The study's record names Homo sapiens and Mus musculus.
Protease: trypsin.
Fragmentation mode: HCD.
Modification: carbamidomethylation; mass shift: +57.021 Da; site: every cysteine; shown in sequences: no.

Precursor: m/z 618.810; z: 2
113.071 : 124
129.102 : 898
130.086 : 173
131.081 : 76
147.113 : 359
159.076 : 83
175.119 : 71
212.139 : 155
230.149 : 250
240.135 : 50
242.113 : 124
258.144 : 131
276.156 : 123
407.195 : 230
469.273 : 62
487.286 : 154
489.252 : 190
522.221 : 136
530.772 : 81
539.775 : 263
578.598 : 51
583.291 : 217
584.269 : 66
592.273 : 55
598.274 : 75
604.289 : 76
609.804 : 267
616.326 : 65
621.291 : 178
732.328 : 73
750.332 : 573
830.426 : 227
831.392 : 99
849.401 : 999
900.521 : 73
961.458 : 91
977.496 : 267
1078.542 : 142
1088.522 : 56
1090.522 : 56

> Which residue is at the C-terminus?
Lysine, K.

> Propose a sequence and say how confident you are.
ASTKVEVDMEK [0.99]

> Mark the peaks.
y7 at 849.401, y1-H2O at 129.102, y6 at 750.332, y1 at 147.113, p-H2O^2 at 609.804, y8 at 977.496, y9^2 at 539.775, internal TK at 230.149, y3 at 407.195, b8 at 830.426, y10^2 at 583.291, y8^2 at 489.252, y5 at 621.291, y1-NH3 at 130.086, internal TK-H2O at 212.139, b5 at 487.286, y9 at 1078.542, y4 at 522.221, y2-H2O at 258.144, b3-H2O at 242.113, y2 at 276.156, y7-H2O at 831.392, b9 at 961.458, b2 at 159.076, y9-H2O^2 at 530.772, a2 at 131.081, y6-H2O at 732.328, b6 at 616.326, b5-H2O at 469.273